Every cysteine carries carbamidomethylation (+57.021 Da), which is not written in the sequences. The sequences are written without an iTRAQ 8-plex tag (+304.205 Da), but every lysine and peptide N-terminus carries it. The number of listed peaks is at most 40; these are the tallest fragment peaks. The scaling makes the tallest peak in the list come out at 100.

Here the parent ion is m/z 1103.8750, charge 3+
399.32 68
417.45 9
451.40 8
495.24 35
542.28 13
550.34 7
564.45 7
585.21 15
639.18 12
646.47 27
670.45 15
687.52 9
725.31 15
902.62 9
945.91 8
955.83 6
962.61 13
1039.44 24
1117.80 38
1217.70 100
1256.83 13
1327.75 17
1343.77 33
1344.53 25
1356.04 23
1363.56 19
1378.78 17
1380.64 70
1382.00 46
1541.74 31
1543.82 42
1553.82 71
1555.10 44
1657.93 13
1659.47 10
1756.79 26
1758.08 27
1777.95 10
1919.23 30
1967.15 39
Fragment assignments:
  417.45 y_3
  687.52 y_6
  1117.80 y_10
  1343.77 y_12
  1553.82 y_14
  902.62 b_5
  1217.70 b_8
  1380.64 b_9
  1543.82 b_10
  1657.93 b_11
  1756.79 b_12
  1967.15 b_14
  399.32 y_3-H2O
  670.45 y_6-NH3
  550.34 y_10-H2O++
Proposed peptides: {"LLNQEEGEYYNVPIPEGDEEGNVELR": 0.90}
Modified residues: only the fixed ones
Mass error: +1.2 ppm
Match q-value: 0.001
From protein: Protein kinase C alpha type (Prkca, P05696)
Order not fixed by the main ion series: L1-E5, E6-E8, P13-I14, P15-E16, G17-E20, G21-V23, E24-R26

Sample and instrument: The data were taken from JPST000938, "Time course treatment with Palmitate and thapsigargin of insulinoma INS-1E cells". Sample: Rattus rattus. Sample conditions: material: INS-1E insulinoma cells; strain: INS-1E. Enzyme: trypsin. Spectra were recorded on LTQ Orbitrap Velos using CID fragmentation. The fragment scans are low resolution (about ±0.5 m/z).